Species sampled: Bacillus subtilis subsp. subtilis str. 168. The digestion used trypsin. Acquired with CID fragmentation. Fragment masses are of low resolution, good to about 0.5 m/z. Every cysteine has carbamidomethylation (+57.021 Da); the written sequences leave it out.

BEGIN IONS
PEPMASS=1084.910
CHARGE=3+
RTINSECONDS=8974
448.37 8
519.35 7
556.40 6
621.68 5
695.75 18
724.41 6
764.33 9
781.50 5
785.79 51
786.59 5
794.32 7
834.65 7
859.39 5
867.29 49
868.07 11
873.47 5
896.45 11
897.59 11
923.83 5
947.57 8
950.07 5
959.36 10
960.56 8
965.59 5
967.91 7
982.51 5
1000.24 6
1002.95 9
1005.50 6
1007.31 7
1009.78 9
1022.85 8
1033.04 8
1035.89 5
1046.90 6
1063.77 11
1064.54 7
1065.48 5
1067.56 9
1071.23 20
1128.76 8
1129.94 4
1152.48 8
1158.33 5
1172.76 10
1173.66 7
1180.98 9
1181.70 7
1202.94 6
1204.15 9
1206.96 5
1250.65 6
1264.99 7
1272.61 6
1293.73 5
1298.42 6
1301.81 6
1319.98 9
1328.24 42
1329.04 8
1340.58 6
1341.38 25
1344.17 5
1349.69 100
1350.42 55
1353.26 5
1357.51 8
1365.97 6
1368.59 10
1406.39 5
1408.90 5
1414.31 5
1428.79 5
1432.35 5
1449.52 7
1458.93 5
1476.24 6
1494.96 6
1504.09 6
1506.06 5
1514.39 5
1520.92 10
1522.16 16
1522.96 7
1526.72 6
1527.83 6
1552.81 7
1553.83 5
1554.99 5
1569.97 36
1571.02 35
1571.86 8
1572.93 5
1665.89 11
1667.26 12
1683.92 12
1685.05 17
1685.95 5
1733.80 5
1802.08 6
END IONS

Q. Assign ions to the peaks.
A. y4 (448.37), y5 (519.35), b5 (556.40), b14-H2O²⁺ (695.75), b7-NH3 (764.33), b7 (781.50), y13²⁺ (785.79), y14²⁺ (867.29), y8 (896.45), y16²⁺ (959.36), y17²⁺ (1002.95), y9 or y27³⁺ (1009.78), y10 (1172.76), y10 M+1 (1173.66), y24²⁺ (1349.69), y26²⁺ (1449.52), b15 (1520.92), y13-NH3 (1552.81), y13 (1569.97), y13 M+1 (1571.02), b16-H2O (1665.89), b16 (1683.92)

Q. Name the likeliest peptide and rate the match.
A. IIESLPQLGGQLSALYPEK(+43.01)YIYDVAGFPK
Est. probability: 0.85

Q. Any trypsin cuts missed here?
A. It has none.

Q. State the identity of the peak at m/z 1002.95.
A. The peak at m/z 1002.95 is assigned to y17²⁺, which represents the last 17 residues (SALYPEKYIYDVAGFPK), charge 2+.